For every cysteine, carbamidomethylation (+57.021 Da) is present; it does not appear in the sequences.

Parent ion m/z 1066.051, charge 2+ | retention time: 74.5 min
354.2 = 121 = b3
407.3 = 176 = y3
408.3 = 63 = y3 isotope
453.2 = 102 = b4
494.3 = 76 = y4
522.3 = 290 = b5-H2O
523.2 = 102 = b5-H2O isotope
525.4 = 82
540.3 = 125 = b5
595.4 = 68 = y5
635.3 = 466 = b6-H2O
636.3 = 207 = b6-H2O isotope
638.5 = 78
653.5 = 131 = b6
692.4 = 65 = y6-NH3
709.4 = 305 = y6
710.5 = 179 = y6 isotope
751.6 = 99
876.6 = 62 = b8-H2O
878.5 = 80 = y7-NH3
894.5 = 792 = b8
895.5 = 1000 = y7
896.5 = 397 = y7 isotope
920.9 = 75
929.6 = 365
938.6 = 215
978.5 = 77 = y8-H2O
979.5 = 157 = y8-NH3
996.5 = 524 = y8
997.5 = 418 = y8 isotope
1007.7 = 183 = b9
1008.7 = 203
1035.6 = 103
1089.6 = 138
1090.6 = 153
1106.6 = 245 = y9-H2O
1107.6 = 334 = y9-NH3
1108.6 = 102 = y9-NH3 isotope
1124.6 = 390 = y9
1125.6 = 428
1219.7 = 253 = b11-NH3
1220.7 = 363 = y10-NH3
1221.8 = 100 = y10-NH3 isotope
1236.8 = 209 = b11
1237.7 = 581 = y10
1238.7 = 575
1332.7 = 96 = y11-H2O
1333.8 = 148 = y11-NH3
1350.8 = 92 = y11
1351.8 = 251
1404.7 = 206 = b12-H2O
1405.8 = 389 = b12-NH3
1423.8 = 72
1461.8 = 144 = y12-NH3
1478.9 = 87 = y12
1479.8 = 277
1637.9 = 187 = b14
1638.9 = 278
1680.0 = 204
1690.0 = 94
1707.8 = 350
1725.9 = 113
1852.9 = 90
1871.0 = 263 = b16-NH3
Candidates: {"(fo)-LDPVSLQILQTWNTSYPK": "90%"}
PTMs: formylation on the N-terminus | Calculated monoisotopic mass: 2130.0997 Da | Explained intensity: 71% | Observed mass: 2130.087 Da

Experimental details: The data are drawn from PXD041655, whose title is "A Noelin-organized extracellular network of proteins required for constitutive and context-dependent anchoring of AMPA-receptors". The study covers Mus musculus and Rattus norvegicus. The study asks how secreted Noelin (olfactomedin) proteins organize an extracellular network that anchors AMPA-type glutamate receptors. Solubilized brain membrane fractions from wild-type and Noelin knockout mice were affinity-purified with antibodies against Noelin-1, a His tag or the AMPA receptor subunits GluA1-4, and the co-purified proteins were identified by mass spectrometry. Sample conditions: method: Orbitrap Elite, nanoLC-MS/MS, CID top-10, positive; genotype: wild type; treatment: affinity purification with anti-His-tag antibody. The proteins were cleaved with trypsin. Frag. method: CID. Fragment m/z values are accurate only to about 0.5.